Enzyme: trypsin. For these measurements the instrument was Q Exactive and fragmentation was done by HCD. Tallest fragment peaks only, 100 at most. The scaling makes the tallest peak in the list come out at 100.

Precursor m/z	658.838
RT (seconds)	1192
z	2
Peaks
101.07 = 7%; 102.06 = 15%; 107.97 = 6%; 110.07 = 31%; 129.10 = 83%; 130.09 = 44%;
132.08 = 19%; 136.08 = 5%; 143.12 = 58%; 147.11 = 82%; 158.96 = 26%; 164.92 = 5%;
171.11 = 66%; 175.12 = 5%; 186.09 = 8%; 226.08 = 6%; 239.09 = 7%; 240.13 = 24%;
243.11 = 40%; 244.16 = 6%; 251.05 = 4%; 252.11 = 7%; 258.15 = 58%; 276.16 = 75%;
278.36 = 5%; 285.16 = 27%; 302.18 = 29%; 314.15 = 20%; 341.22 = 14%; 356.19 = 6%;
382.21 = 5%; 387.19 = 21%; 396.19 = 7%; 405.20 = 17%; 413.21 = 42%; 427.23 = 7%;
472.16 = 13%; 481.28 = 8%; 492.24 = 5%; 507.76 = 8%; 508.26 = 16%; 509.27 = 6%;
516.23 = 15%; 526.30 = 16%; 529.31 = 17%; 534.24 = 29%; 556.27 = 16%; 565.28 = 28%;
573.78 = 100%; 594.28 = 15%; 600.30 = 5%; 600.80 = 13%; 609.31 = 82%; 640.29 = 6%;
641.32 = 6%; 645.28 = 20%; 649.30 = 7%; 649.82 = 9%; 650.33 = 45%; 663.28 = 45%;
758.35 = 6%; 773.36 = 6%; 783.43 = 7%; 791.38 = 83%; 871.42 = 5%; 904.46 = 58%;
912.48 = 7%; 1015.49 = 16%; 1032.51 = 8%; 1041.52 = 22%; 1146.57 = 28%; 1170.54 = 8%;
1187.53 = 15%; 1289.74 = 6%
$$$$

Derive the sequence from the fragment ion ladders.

Since the precursor at m/z 658.838 has charge 2+, its neutral mass is 1315.661 Da.

Start at 19.018 (water plus a proton) and follow the y series from the C-terminus:
y1 147.11: +128.09 = K
y2 276.16: +129.05 = E
y3 405.20: +129.04 = E
y4 534.24: +129.04 = E
y5 663.28: +129.04 = E
y6 791.38: +128.10 = K
y7 904.46: +113.08 = L/I
y8 1032.51: +128.05 = Q
y9 1146.57: +114.06 = N
From the final y ion to the full peptide (MH+): 170.10 = maybe A + V, or G + L/I; order not shown

b ions, from the N-terminus, starting at a proton (1.007):
b2 171.11: +170.10 = maybe A + V, or G + L/I; order not shown
b3 285.16: +114.05 = N
b4 413.21: +128.05 = Q
b5 526.30: +113.09 = L/I
b7 783.43: +257.13 = maybe A + W, or E + K, or R + T; order not shown
b8 912.48: +129.05 = E
b9 1041.52: +129.04 = E
What is left from the last b ion to MH+ less water: 257.14 = maybe E + K, or R + T; order not shown

Reading, N- to C-terminus: <170.10>NQLKEEEEK (unresolved stretches are given as masses). L is written for L/I.

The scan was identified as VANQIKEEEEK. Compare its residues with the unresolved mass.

Gap 170.10 -> VA (170.106)
The whole peptide comes to 1315.662 Da, against 1315.661 measured.

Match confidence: confident
Fragment annotation: 101.07 = imm. Q, 102.06 = imm. E, 129.10 = y1-H2O, 130.09 = y1-NH3, 143.12 = a2, 147.11 = y1, 171.11 = b2, 186.09 = AN internal, 243.11 = NQ internal, 258.15 = y2-H2O, 276.16 = y2, 285.16 = b3, 314.15 = ANQ internal, 356.19 = NQI internal, 387.19 = y3-H2O, 396.19 = y6²⁺, 405.20 = y3, 413.21 = b4, 427.23 = ANQI internal, 507.76 = y8-H2O²⁺, 508.26 = y8-NH3²⁺, 509.27 = b5-NH3, 516.23 = y4-H2O, 526.30 = b5, 534.24 = y4, 565.28 = y9-NH3²⁺, 573.78 = y9²⁺, 600.30 = y10-H2O²⁺, 600.80 = y10-NH3²⁺, 609.31 = y10²⁺, 645.28 = y5-H2O, 649.82 = precursor-H2O²⁺, 650.33 = precursor-NH3²⁺, 663.28 = y5, 773.36 = y6-H2O, 783.43 = b7, 791.38 = y6, 904.46 = y7, 912.48 = b8, 1015.49 = y8-NH3, 1032.51 = y8, 1041.52 = b9, 1146.57 = y9